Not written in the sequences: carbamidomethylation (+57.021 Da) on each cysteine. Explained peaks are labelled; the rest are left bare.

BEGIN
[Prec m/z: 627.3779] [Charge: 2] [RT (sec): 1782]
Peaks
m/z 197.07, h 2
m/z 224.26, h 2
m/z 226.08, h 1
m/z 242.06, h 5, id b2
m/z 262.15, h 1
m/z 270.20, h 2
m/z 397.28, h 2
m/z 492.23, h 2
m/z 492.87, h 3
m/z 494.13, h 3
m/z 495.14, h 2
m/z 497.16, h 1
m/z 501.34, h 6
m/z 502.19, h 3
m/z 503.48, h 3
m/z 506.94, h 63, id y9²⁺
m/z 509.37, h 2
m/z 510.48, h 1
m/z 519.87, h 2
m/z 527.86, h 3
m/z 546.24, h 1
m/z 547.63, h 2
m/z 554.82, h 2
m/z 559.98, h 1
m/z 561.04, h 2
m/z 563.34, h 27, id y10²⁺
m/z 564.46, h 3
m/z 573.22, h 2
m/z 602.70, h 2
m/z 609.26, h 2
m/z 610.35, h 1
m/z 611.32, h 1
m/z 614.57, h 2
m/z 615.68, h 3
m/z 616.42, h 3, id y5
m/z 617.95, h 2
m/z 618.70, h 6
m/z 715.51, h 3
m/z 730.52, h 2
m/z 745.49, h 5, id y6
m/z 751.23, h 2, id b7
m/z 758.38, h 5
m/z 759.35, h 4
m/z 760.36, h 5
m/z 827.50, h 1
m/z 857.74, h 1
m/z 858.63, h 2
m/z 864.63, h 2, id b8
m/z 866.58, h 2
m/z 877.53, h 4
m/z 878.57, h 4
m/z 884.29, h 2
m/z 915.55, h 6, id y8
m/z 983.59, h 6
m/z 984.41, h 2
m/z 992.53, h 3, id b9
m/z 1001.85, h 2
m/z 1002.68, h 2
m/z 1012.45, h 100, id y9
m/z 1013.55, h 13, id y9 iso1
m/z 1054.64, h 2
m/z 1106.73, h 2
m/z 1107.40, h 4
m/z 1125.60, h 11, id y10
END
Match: KLPGIEILQDK, probability 99%
Elemental formula: C57H100N14O17
Calculated mass: 1252.7391 Da
Precursor mass error: +1.7 ppm
Explained intensity: 65%
Bonds covered: 8 of 10
Organism: Acetobacterium wieringae

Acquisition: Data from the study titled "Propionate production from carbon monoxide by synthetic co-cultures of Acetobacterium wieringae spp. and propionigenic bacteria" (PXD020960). Species listed for the study: Acetobacterium wieringae and Anaerotignum neopropionicum DSM 3847. Experimental condition: strain: Acetobacterium wieringae strain JM + Anaerotignum neopropionicum DSM 3847; material: cell pellet; treatment: carbon monoxide with 20 mM acetate; medium: basal medium with 1 mM formate, 0.1 g/L yeast extract, 20 mM acetate, CO/N2/CO2 (50:30:20) headspace; time: day 4; extract: SDS lysate, in-gel trypsin digest; fraction: gel slice 2. Proteolytic enzyme: trypsin. Fragmentation was carried out by CID, with LTQ Orbitrap as the instrument. MS2 resolution: low (0.5 m/z tolerance).